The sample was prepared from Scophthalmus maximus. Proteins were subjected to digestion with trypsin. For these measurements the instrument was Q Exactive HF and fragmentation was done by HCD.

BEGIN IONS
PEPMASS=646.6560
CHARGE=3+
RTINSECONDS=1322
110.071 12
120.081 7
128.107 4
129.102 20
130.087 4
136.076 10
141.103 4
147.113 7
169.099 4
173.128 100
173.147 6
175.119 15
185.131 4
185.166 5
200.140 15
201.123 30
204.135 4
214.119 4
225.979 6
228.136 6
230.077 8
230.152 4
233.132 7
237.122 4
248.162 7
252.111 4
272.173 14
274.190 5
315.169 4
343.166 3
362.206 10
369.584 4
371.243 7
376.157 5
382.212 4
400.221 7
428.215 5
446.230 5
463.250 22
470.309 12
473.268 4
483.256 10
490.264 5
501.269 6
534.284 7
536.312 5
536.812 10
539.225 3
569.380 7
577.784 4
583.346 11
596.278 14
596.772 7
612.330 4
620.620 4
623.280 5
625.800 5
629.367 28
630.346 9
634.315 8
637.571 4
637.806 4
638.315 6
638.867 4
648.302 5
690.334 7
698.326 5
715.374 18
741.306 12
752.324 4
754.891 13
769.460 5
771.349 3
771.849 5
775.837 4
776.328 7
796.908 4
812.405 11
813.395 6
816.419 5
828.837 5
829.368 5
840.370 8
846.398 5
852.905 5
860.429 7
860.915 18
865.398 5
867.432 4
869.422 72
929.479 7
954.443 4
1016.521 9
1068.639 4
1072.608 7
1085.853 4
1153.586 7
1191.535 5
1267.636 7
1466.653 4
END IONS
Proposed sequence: TVNDLQNHSC[Carbamidomethyl]AEVVVPR (high)
Mods: carbamidomethylation on C10
Molecular formula: C80H132N26O28S
Bond coverage: 13 of 16
Residues whose order the peaks leave open: T1-V2, L5-Q6, A11-E12
Explained peaks: 173.128 -> a2, 869.422 -> y15^2+, 201.123 -> b2, 860.915 -> y15-17^2+, 175.119 -> y1, 272.173 -> y2, 754.891 -> y13^2+, 110.071 -> H immonium, 470.309 -> y4, 812.405 -> y14^2+, 1016.521 -> y9, 634.315 -> y11^2+, 230.077 -> int. ND, 569.380 -> y5, 929.479 -> y8, 860.429 -> y15-18^2+, 1267.636 -> y11, 371.243 -> y3, 1153.586 -> y10, 625.800 -> y11-17^2+, 769.460 -> y7, 252.111 -> int. NH, 775.837 -> b14-17^2+, 315.169 -> b3, 214.119 -> int. VN